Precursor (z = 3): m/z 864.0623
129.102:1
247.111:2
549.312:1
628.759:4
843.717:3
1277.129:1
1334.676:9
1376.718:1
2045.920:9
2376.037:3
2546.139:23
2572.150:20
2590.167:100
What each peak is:
y4	549.312
y12	1334.676
y18	2045.920
y21	2376.037
b11++	628.759
precursor	2590.167
Top candidate: ITSENPDEGFKPSSGTVQELNFR with a calcium ion in place of two protons (+37.947 Da); the site is not settled (40%)
Precursor neutral mass: 2589.165 Da

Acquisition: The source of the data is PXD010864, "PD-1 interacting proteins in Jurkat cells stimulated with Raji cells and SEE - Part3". Material from Homo sapiens was analysed. For digestion, trypsin was used. Instrument = Orbitrap Fusion Lumos. The peak lists were processed by MaxQuant, which moves fragments of known charge to their 1+ m/z.